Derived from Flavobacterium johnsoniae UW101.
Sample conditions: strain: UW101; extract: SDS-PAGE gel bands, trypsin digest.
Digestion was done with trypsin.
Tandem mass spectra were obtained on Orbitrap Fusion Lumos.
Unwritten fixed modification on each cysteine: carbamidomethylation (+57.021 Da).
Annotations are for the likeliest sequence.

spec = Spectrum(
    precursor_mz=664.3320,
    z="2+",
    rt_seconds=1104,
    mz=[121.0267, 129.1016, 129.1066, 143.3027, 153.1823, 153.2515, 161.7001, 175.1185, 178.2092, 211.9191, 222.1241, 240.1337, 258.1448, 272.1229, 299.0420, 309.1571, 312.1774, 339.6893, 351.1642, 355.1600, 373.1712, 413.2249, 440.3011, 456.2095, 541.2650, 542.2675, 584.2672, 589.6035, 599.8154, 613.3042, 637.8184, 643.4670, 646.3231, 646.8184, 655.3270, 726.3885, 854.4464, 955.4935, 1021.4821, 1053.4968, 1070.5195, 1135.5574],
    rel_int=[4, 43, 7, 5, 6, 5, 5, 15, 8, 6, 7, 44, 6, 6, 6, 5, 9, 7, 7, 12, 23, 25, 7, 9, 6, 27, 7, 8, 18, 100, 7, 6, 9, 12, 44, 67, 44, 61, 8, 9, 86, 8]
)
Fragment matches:
- y1, 175.1185
- y2, 312.1774
- y3, 413.2249
- y4, 542.2675
- y5, 613.3042
- y6, 726.3885
- y7, 854.4464
- y8, 955.4935
- y9, 1070.5195
- y10^2, 599.8154
- b2, 258.1448
- b3, 373.1712
- y9-17, 1053.4968
- b2-18, 240.1337
- b3-18, 355.1600
- b4-18, 456.2095
- b5-18, 584.2672
- precursor-18^2, 655.3270
Proposed peptide: EKDTQIAETHR
Chance of being right: 0.99
Runners-up: -
Elemental formula: C54H90N18O21
Monoisotopic mass: 1326.6528 Da
Error: -2.5 ppm
Bonds covered: 10 of 10
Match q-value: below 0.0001
Protein match: Band 7 protein (Fjoh_0860, A5FLN0)
Species: Flavobacterium johnsoniae